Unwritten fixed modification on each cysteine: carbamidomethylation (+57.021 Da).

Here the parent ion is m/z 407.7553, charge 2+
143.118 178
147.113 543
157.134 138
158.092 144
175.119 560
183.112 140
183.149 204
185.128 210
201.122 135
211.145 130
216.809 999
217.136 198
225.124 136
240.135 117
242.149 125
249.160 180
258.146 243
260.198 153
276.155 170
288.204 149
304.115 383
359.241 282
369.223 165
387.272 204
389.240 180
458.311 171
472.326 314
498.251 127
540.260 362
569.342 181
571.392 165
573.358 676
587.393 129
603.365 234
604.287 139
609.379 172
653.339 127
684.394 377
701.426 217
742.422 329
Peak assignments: y1 +K at 147.11 | y2 +E at 276.16 | y3 +L at 389.24 | y5 +AL at 573.36 | y6 +Q at 701.43 | b2 +LQ at 242.15 | y2-H2O at 258.15 | y6-NH3 at 684.39 | b2-NH3 at 225.12
Call: LQALLEK, 0.95
Chemical formula: C37H67N9O11 | Error: +0.1 ppm | Matched intensity: 27% | Bond coverage: 5 of 6 | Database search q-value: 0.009 | Observed mass: 813.496 Da

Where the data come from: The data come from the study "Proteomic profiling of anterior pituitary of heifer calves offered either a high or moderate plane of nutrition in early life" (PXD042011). The specimen is from Bos taurus. Sample conditions: material: anterior pituitary; time: 21 weeks of age. The peptides come from proteins digested with trypsin. Acquisition details: instrument Q Exactive HF, fragmentation HCD.